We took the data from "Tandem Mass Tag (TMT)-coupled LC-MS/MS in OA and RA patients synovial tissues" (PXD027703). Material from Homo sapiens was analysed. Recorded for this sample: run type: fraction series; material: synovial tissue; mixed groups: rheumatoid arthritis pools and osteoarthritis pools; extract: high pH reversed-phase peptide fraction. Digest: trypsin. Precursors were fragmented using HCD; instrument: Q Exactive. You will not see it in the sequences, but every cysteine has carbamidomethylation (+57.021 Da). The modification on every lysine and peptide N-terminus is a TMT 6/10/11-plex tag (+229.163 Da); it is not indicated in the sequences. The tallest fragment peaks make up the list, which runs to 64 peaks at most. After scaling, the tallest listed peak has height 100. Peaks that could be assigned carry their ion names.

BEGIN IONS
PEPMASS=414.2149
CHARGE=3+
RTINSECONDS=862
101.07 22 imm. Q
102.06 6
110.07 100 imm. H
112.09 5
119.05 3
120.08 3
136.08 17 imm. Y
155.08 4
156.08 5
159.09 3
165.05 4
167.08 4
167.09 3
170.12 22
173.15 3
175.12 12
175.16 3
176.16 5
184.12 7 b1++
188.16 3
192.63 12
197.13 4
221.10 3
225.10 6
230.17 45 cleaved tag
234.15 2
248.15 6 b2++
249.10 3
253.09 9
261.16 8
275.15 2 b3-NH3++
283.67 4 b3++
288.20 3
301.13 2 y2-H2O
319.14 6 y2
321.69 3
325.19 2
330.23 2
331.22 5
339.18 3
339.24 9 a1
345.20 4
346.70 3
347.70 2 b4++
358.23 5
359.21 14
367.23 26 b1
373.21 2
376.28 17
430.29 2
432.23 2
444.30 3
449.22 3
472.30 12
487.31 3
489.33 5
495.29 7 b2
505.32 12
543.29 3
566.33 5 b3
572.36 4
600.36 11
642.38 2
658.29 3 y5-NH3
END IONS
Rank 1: HQAQIDHY
ID confidence: very likely
Modified residues: only the fixed ones; Precursor error: +2.4 ppm; Explained intensity: 51%; Measured neutral mass: 1239.623 Da; Specificity: one end was not made by the enzyme